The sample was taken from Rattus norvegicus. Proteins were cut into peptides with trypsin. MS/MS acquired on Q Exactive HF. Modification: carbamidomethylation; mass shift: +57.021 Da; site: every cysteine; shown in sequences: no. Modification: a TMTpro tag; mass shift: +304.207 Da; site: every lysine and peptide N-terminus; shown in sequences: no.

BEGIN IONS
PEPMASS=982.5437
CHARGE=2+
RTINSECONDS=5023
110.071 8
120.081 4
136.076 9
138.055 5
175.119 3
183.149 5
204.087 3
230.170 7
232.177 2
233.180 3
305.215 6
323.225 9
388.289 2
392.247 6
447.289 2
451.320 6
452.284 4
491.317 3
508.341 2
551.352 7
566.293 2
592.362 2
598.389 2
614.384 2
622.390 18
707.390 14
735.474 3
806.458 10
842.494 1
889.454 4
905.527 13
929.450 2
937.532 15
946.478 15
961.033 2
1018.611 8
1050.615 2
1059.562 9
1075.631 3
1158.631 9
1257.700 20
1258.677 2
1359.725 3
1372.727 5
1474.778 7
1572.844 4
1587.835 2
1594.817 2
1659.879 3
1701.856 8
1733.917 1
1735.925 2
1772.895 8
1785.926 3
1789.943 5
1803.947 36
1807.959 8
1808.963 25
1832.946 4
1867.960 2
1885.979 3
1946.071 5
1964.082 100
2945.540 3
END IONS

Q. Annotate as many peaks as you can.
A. 175.119 = y1 +R | 889.454 = y8 | 946.478 = y9 +G | 1059.562 = y10 +I | 1158.631 = y11 +V | 1257.700 = y12 +V | 1372.727 = y13 +D | 1572.844 = y15 +VT | 392.247 = b1 +S | 491.317 = b2 +V | 592.362 = b3 +T | 707.390 = b4 +D | 806.458 = b5 +V | 905.527 = b6 +V | 1018.611 = b7 +I | 1075.631 = b8 +G | 929.450 = y9-NH3 | 1964.082 = precursor | 305.215 = cleaved tag

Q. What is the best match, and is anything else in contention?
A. {"SVTDVVIGPLCTSVGR": "almost certain"}

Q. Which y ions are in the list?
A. y1, y8, y9, y10, y11, y12, y13 and y15.

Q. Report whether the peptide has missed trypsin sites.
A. Zero.

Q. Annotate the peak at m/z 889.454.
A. m/z 889.454, ion y8, the last 8 residues (PLCTSVGR), charge 1+.

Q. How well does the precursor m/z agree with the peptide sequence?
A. m/z (calc) = 982.5439; error = -0.2 ppm.